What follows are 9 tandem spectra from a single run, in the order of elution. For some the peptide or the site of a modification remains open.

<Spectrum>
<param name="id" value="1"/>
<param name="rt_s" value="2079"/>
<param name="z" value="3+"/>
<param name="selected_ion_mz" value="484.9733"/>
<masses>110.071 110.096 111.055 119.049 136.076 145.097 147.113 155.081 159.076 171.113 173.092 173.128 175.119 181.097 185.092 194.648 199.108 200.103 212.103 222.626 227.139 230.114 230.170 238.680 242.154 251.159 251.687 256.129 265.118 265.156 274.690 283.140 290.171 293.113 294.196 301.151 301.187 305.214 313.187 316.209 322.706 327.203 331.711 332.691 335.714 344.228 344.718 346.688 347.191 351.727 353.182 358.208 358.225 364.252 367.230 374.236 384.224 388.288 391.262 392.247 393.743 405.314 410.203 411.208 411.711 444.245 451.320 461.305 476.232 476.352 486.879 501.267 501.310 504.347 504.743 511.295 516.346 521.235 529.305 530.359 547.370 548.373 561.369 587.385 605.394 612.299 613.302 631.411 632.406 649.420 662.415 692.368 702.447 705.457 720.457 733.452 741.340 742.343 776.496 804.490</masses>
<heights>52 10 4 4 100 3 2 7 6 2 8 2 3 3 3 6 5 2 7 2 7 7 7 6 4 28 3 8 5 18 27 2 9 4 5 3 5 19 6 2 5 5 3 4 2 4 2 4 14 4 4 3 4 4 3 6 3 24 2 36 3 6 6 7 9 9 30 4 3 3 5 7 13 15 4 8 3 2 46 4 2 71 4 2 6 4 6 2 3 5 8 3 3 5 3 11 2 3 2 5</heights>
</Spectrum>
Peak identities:
548.373 y2
451.320 y1
274.690 y2(2+)
305.214 whole tag
504.347 b2
733.452 b5
662.415 b4
230.114 int(ATG)
212.103 int(ATG-H2O)
605.394 b3
405.314 a1
705.457 a5
649.420 y3
322.706 b4-H2O(2+)
804.490 b6
294.196 b3-H2O(2+)
530.359 y2-H2O
358.225 b5-H2O(2+)
351.727 y4-H2O(2+)
702.447 y4-H2O
367.230 b5(2+)
393.743 b6-H2O(2+)
301.151 int(ATGA)
476.352 a2
331.711 b4(2+)
720.457 y4
200.103 int(GAA)
587.385 b3-H2O
631.411 y3-H2O
316.209 y3-H2O(2+)
776.496 a6
Likeliest peptide: K(tmtpro)ATGAATPK(tmtpro)
Chance of being right: 0.90
Next best: none
Calculated monoisotopic mass: 1451.8957 Da

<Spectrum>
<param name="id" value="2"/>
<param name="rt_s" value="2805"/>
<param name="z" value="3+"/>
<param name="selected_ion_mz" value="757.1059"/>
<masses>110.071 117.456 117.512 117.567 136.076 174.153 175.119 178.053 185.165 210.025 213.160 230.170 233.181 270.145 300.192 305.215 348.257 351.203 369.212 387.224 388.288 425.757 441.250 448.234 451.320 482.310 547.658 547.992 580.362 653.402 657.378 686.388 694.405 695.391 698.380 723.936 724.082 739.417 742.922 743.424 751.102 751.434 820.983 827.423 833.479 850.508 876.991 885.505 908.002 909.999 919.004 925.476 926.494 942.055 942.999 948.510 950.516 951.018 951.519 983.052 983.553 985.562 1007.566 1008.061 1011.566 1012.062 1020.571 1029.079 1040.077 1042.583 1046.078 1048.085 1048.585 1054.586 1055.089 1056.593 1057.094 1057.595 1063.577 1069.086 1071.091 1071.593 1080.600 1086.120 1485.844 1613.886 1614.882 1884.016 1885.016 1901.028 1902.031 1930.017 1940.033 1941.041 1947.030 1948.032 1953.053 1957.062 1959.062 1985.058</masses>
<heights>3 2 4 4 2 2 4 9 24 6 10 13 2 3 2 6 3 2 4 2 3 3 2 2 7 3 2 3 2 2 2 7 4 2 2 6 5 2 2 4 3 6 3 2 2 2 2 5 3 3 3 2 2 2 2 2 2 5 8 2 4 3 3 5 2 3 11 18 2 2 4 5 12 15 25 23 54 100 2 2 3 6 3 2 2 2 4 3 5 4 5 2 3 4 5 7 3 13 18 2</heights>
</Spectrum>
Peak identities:
185.165 a2
1029.079 y12(2+)
1020.571 y12-NH3(2+)
213.160 b2
451.320 y1
686.388 y12(3+)
751.434 precursor-NH3(3+)
305.215 whole tag
885.505 y9(2+)
724.082 y13(3+)
369.212 b4-H2O
694.405 y3
985.562 y11(2+)
425.757 y4(2+)
909.999 b13(2+)
820.983 y8(2+)
1080.600 y6
751.102 precursor-H2O(3+)
580.362 y2
1063.577 y6-NH3
942.055 y10(2+)
300.192 b3
850.508 y4
833.479 y4-NH3
387.224 b4
876.991 y9-NH3(2+)
657.378 y11(3+)
Likeliest peptide: VISSIEQK(tmtpro)TERNEK(tmtpro)
Chance of being right: 0.99
Next best: none
Calculated monoisotopic mass: 2268.2935 Da

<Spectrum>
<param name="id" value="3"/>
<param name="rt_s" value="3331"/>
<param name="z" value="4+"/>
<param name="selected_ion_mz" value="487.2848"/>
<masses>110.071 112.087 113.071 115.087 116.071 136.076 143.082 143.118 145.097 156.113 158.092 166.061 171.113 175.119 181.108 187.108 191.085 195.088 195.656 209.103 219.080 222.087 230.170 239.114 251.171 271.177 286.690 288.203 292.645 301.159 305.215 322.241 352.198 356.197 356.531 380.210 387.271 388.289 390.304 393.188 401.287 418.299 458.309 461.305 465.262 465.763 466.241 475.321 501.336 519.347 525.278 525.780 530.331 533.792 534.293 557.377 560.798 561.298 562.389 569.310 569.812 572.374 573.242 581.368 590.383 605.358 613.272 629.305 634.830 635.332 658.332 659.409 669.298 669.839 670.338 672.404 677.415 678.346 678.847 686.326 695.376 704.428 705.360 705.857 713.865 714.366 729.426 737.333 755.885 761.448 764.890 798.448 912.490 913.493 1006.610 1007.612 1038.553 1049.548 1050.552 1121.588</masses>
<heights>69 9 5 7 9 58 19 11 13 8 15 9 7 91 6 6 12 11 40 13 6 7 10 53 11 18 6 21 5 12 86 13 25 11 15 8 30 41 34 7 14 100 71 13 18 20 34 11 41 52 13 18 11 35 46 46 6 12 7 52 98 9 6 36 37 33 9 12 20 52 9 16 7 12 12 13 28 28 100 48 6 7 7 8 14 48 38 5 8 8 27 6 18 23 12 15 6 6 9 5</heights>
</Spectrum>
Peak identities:
175.119 y1
305.215 whole tag
458.309 y4
110.071 imm(H)
136.076 imm(Y)
239.114 b2
686.326 b6
557.377 y5
729.426 y7
581.368 y8(2+)
466.241 b4
605.358 int(K(tmtpro)GD)
387.271 y3
352.198 b3
288.203 y2
271.177 y2-NH3
659.409 y10(2+)
158.092 y1-NH3
672.404 y6
629.305 b5
112.087 imm(R-NH3)
658.332 a6
669.298 b6-NH3
704.428 int(VK(tmtpro)GD)
695.376 b10(2+)
Likeliest peptide: THINYGVK(tmtpro)GDVAVIR
Chance of being right: 0.99
Next best: none
Calculated monoisotopic mass: 1945.1070 Da

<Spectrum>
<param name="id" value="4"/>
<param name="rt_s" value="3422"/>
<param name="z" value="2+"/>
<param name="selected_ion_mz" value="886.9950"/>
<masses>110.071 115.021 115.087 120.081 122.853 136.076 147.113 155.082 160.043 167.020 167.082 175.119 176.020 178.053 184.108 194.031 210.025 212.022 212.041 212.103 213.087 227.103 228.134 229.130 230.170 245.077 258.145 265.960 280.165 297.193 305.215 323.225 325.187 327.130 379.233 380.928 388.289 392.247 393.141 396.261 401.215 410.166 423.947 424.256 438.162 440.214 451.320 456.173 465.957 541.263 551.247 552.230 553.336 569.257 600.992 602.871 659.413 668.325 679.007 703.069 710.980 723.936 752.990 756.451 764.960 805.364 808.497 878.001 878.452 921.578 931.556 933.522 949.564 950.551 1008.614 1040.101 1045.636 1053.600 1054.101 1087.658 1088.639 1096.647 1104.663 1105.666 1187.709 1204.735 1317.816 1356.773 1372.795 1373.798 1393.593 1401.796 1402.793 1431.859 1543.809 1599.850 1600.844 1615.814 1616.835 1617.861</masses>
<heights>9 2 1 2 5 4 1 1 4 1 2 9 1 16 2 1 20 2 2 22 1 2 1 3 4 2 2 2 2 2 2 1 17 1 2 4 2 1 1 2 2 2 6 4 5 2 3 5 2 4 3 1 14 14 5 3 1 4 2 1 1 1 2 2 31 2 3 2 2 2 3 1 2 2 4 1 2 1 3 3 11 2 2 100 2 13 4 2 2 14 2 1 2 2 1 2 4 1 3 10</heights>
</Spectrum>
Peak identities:
1105.666 y7
764.960 y11(2+)
212.103 int(PN)
325.187 int(PNL)
569.257 b5
553.336 y7(2+)
1204.735 y8
1088.639 y7-NH3
175.119 y1
456.173 b4
438.162 b4-H2O
541.263 a5
1008.614 y6
668.325 b6
1317.816 y9
424.256 int(PNLV)
551.247 b5-H2O
1087.658 y7-H2O
602.871 y8(2+)
808.497 y4
931.556 int(PSISNK(tmtpro))
305.215 whole tag
184.108 int(PN-CO)
1431.859 y10
245.077 b2
1187.709 y8-NH3
756.451 y11-NH3(2+)
440.214 int(DPNL)
921.578 y5
552.230 b5-NH3
327.130 int(DPN)
213.087 int(DP)
228.134 int(NL)
659.413 y9(2+)
Likeliest peptide: EDPNLVPSISNK(tmtpro)R
Chance of being right: 0.99
Next best: none
Calculated monoisotopic mass: 1771.9753 Da

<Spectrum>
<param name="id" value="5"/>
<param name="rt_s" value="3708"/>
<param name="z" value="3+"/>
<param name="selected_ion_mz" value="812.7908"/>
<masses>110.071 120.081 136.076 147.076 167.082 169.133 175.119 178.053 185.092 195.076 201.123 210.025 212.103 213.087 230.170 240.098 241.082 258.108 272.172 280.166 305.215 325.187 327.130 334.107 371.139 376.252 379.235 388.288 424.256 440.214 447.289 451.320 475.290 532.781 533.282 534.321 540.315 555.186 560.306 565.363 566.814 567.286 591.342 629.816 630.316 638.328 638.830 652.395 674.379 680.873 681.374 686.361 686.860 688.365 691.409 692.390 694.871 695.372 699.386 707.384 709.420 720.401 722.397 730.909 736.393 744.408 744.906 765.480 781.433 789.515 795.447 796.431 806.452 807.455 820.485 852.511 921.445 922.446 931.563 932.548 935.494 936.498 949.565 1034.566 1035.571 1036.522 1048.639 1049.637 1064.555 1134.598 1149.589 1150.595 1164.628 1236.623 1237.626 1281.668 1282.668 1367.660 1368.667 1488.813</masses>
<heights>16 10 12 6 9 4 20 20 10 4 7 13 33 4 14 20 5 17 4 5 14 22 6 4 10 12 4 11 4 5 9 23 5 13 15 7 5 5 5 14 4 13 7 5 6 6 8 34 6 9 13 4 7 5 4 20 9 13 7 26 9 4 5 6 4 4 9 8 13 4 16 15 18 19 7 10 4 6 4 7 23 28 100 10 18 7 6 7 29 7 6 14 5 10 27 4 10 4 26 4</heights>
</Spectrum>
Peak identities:
949.565 y6
652.395 y3
212.103 b3-H2O
1064.555 b8
936.498 b16(2+)
451.320 y1
325.187 int(PNL)
533.282 b8(2+) isotope
565.363 y2
305.215 whole tag
532.781 b8(2+)
695.372 b11(2+) isotope
852.511 y5
694.871 b11(2+)
765.480 y4
638.830 b10(2+) isotope
686.860 b11-NH3(2+) isotope
1049.637 y7 isotope
820.485 b6
630.316 b10-NH3(2+) isotope
638.328 b10(2+)
327.130 int(DPN)
1048.639 y7
475.290 y6(2+)
629.816 b10-NH3(2+)
440.214 int(DPNL)
424.256 int(PNLV)
686.361 b11-NH3(2+)
744.408 b12(2+)
931.563 y6-H2O
Likeliest peptide: AASGTK(tmtpro)EDPNLVPSISNK(tmtpro)
Chance of being right: 0.99
Next best: none
Calculated monoisotopic mass: 2435.3517 Da

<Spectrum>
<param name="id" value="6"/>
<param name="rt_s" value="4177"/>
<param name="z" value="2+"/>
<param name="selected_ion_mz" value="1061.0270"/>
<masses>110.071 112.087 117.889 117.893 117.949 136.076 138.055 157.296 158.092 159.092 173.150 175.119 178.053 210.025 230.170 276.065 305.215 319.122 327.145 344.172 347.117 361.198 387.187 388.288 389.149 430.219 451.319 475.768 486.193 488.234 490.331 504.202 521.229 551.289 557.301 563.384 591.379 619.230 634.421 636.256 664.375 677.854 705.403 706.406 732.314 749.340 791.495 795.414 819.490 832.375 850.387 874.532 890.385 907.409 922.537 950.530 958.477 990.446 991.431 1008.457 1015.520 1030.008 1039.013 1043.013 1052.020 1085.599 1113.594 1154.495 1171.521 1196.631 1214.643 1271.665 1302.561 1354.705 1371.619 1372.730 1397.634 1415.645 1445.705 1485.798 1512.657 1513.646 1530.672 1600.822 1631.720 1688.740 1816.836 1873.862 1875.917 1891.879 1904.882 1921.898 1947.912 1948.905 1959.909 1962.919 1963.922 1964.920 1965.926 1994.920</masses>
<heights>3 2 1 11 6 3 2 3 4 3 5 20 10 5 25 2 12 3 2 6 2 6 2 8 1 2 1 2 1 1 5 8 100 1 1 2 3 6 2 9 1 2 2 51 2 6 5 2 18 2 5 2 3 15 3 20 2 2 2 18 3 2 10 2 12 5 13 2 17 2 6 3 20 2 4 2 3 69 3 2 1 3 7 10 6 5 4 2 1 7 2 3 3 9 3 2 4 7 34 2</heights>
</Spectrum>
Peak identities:
521.229 y3
1415.645 y11
706.406 b4
950.530 b6
175.119 y1
1302.561 y10
819.490 b5
1008.457 y8
1171.521 y9
907.409 y7
1113.594 b7
305.215 whole tag
1052.020 precursor-H2O(2+)
1600.822 b12
636.256 y4
504.202 y3-NH3
1530.672 y12
1214.643 b8
619.230 y4-NH3
344.172 y2-NH3
361.198 y2
1631.720 y13
749.340 y5
1688.740 y14
490.331 b2
1085.599 a7
791.495 a5
850.387 y6
158.092 y1-NH3
319.122 int(C(cam)W-CO)
922.537 a6
1513.646 y12-NH3
591.379 b3
890.385 y7-NH3
159.092 imm(W)
1397.634 y11-H2O
1271.665 b9
136.076 imm(Y)
1196.631 b8-H2O
991.431 y8-NH3
347.117 int(C(cam)W)
1154.495 y9-NH3
990.446 y8-H2O
112.087 imm(R-NH3)
563.384 a3
732.314 y5-NH3
677.854 b10-H2O(2+)
1485.798 b11
276.065 int(DC(cam))
1354.705 b10-H2O
387.187 int(GTDI)
832.375 y6-H2O
389.149 int(LDC(cam))
557.301 b7(2+)
1512.657 y12-H2O
Likeliest peptide: K(tmtpro)GTDIMYTGTLDC(cam)WR
Chance of being right: 0.98
Next best: none
Calculated monoisotopic mass: 2120.0355 Da

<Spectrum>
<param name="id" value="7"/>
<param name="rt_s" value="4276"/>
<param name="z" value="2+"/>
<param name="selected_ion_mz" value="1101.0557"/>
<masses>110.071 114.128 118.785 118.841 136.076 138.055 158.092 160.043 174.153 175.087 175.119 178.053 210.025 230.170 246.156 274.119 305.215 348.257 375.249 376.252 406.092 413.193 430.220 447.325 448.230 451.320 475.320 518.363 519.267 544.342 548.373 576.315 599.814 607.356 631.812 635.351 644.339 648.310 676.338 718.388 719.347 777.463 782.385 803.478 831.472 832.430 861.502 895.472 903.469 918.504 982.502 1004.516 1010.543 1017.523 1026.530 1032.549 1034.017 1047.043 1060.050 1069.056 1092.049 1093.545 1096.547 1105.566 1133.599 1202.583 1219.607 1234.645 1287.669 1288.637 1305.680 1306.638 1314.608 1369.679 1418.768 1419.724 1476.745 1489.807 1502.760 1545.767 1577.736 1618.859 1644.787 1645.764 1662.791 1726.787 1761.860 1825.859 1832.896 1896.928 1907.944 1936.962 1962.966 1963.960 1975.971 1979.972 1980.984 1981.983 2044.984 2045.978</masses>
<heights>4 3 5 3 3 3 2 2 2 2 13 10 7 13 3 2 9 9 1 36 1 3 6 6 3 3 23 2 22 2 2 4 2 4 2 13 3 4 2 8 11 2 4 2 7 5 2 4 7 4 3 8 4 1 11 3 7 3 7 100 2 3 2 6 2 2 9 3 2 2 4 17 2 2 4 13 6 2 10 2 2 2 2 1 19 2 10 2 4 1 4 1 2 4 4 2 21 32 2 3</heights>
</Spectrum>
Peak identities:
1069.056 precursor-CH4SO(2+)
376.252 b1
475.320 b2
519.267 y4
1662.791 y15-CH4SO
1306.638 y12
175.119 y1
635.351 b3
1419.724 y13
719.347 y6
1502.760 y14-CH4SO
1761.860 y16-CH4SO
348.257 a1
1219.607 y11
305.215 whole tag
1004.516 y9
718.388 b4-CH4SO
831.472 b5-CH4SO
903.469 y8
1105.566 y10
447.325 a2
430.220 y3-H2O
832.430 y7
782.385 b4
918.504 b6-CH4SO
607.356 a3
648.310 y5
1305.680 b10-CH4SO
895.472 b5
1418.768 b11-CH4SO
448.230 y3
1032.549 b7-CH4SO
982.502 b6
246.156 y2
1234.645 b9-CH4SO
1133.599 b8-CH4SO
1092.049 precursor-H2O(2+)
1096.547 b7
1726.787 y15
1202.583 y11-NH3
1369.679 b10
1825.859 y16
1489.807 b12-CH4SO
1288.637 y12-H2O
158.092 y1-NH3
Likeliest peptide: (tmtpro)-AVC(cam)M(ox)LSNTTAIAEAW(ox)AR
Chance of being right: 0.90
Next best: none
Calculated monoisotopic mass: 2200.0941 Da

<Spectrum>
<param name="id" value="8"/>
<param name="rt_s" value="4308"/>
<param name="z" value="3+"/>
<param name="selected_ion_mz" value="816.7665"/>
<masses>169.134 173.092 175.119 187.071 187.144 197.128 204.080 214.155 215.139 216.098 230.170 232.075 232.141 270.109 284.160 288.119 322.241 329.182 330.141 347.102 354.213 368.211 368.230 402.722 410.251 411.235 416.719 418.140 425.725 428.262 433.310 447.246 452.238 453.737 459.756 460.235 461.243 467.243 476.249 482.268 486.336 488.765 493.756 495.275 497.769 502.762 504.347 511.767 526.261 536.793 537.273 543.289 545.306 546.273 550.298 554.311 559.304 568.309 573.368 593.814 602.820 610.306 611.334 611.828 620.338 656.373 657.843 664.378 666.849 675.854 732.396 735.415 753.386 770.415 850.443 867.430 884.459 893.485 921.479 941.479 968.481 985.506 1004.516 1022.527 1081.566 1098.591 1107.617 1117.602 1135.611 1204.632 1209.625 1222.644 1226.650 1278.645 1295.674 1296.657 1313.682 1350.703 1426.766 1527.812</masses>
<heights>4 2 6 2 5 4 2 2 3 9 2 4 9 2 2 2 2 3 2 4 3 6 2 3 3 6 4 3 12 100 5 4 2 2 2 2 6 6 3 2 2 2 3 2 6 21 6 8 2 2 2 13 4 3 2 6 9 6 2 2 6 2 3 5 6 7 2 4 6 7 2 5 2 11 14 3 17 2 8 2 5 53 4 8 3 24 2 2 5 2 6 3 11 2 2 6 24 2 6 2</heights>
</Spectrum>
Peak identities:
428.262 y4
985.506 y9
1313.682 y12
1098.591 y10
502.762 b7-H2O(2+)
884.459 y8
850.443 b5
543.289 y5
425.725 b5(2+)
1226.650 y11
770.415 y7
559.304 b8-H2O(2+)
232.141 y2
216.098 int(SQ)
511.767 b7(2+)
921.479 b6
1022.527 b7
656.373 y6
675.854 b10(2+)
461.243 b6(2+)
1296.657 y12-NH3
175.119 y1
1426.766 y13
368.211 b4(2+)
411.235 y4-NH3
666.849 b10-H2O(2+)
504.347 b2
602.820 b9-H2O(2+)
568.309 b8(2+)
1209.625 y11-NH3
1135.611 b8
968.481 y9-NH3
611.828 b9(2+)
735.415 b4
187.144 int(TL-CO)
1004.516 b7-H2O
232.075 int(AC(cam))
169.134 int(PV-CO)
197.128 int(PV)
416.719 b5-H2O(2+)
347.102 int(C(cam)AD)
664.378 b3
1222.644 b9
410.251 y4-H2O
215.139 int(TL)
867.430 y8-NH3
1081.566 y10-NH3
329.182 int(LSQ)
418.140 int(AC(cam)AD)
270.109 int(DAT-H2O)
526.261 y5-NH3
187.071 int(AD)
1204.632 b9-H2O
1350.703 b10
1527.812 y14
753.386 y7-NH3
893.485 a6
204.080 int(AC(cam)-CO)
732.396 b11(2+)
1117.602 b8-H2O
1107.617 a8
486.336 b2-H2O
288.119 int(DAT)
330.141 int(TNN)
173.092 int(AT)
1295.674 y12-H2O
452.238 b6-H2O(2+)
Likeliest peptide: K(tmtpro)AC(cam)ADATLSQITNNIDPVGR
Chance of being right: 0.75
Next best: (tmtpro)-KAC(cam)ADATLSQITNNIDPVGR (0.20)
These differ only in where the modification sits.

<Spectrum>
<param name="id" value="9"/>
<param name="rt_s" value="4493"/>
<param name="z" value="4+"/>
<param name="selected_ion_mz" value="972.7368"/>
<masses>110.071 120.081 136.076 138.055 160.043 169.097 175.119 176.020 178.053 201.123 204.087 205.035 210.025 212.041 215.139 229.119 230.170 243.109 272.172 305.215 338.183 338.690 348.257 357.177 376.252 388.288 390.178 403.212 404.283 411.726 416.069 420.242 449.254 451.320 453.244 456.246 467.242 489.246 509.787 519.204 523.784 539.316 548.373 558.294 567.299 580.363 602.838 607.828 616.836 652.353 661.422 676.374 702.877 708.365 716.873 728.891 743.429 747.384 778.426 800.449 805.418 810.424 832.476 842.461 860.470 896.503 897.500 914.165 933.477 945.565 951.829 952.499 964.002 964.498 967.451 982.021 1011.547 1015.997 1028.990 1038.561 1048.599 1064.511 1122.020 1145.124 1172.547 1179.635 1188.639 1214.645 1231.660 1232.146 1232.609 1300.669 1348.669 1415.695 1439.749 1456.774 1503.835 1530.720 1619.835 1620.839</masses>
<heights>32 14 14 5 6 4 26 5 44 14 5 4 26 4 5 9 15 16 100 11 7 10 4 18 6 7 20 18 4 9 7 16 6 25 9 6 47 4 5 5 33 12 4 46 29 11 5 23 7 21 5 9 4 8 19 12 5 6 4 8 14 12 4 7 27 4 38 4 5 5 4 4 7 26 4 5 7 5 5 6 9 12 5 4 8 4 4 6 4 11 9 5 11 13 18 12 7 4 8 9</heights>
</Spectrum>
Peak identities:
272.172 y2
467.242 b5(2+)
558.294 b7-H2O(2+)
523.784 b6(2+)
110.071 imm(H)
567.299 b7(2+)
175.119 y1
607.828 b8-H2O(2+)
652.353 b9(2+)
716.873 b10(2+)
403.212 b4(2+)
243.109 int(NQ)
201.123 int(LS)
805.418 b4
120.081 imm(F)
136.076 imm(Y)
539.316 b2
810.424 y11(2+)
305.215 whole tag
338.690 b3(2+)
1620.839 y11 isotope
676.374 b3
708.365 b10-NH3(2+)
1619.835 y11
616.836 b8(2+)
1214.645 b8-H2O
376.252 b1
933.477 b5
215.139 int(IT)
348.257 a1
169.097 int(PA)
Likeliest peptide: (tmtpro)-AYHEQLSVAEITNAC(cam)FEPANQMVK(tmtpro)C(cam)DPR picked at isotope +1
Chance of being right: 0.90
Next best: none
Calculated monoisotopic mass: 3885.9097 Da

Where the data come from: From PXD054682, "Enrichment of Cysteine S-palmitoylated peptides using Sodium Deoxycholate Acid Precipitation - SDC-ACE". The study's record names Acyrthosiphon pisum and Mus musculus. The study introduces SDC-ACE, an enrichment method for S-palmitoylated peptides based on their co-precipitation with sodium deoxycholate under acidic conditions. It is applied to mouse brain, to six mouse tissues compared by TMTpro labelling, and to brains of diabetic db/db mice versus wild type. Conditions of this sample: material: tissue membrane protein fraction (pooled TMT mix of six tissues); tmt channels: kidney, heart, brain, liver, brown adipose tissue, white adipose tissue (2 replicates each), tissue mixture; extract: SDC-ACE enriched de-palmitoylated peptides; method: TMTpro labelling, high pH RP fractionation, Orbitrap Exploris 480, HCD; fraction: high pH fraction 04. Digest: trypsin. Fragmentation type: HCD.